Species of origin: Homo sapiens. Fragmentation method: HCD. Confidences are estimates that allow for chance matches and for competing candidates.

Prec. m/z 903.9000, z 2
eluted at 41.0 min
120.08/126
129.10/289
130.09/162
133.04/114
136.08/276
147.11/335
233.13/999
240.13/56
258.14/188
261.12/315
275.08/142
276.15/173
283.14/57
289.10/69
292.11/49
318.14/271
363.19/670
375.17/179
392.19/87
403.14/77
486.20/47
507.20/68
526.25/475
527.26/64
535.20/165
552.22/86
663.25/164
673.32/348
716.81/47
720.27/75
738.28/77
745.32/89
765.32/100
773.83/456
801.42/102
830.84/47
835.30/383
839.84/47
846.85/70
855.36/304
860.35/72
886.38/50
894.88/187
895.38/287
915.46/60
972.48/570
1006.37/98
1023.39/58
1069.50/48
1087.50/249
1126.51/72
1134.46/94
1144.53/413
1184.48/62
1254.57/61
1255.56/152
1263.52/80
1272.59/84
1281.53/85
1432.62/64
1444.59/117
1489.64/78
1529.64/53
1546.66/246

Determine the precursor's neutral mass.
That works out to 1805.785 Da: (m/z − 1.00728) × 2.

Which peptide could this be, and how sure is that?
#1 PYGGC[Carbamidomethyl]QGN[Deamidated]GNKFYSEK: highly likely

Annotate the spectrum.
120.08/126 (imm(F))
129.10/289 (y1-H2O)
130.09/162 (y1-NH3)
133.04/114 (imm(C(cam)))
136.08/276 (imm(Y))
147.11/335 (y1)
233.13/999 (a2)
240.13/56 (?)
258.14/188 (y2-H2O)
261.12/315 (b2)
275.08/142 (internal GGC[Carbamidomethyl])
276.15/173 (y2)
283.14/57 (?)
289.10/69 (internal C[Carbamidomethyl]Q)
292.11/49 (?)
318.14/271 (b3)
363.19/670 (y3)
375.17/179 (b4)
392.19/87 (?)
403.14/77 (internal GGC[Carbamidomethyl]Q)
486.20/47 (?)
507.20/68 (a5)
526.25/475 (y4)
527.26/64 (?)
535.20/165 (b5)
552.22/86 (?)
663.25/164 (b6)
673.32/348 (y5)
716.81/47 (y12++)
720.27/75 (b7)
738.28/77 (?)
745.32/89 (y13++)
765.32/100 (y14-NH3++)
773.83/456 (y14++)
801.42/102 (y6)
830.84/47 (b15++)
835.30/383 (b8)
839.84/47 (?)
846.85/70 (y15-NH3++)
855.36/304 (y15++)
860.35/72 (?)
886.38/50 (?)
894.88/187 (precursor-H2O++)
895.38/287 (precursor-NH3++)
915.46/60 (y7)
972.48/570 (y8)
1006.37/98 (b10)
1023.39/58 (?)
1069.50/48 (y9-H2O)
1087.50/249 (y9)
1126.51/72 (y10-H2O)
1134.46/94 (b11)
1144.53/413 (y10)
1184.48/62 (?)
1254.57/61 (y11-H2O)
1255.56/152 (y11-NH3)
1263.52/80 (b12-H2O)
1272.59/84 (y11)
1281.53/85 (b12)
1432.62/64 (y12)
1444.59/117 (b13)
1489.64/78 (y13)
1529.64/53 (y14-NH3)
1546.66/246 (y14)

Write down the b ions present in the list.
b2, b3, b4, b5, b6, b7, b8, b10, b11, b12, b13 and b15.

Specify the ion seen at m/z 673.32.
m/z 673.32 is identified as y5, representing the last 5 residues (FYSEK), charge 1+.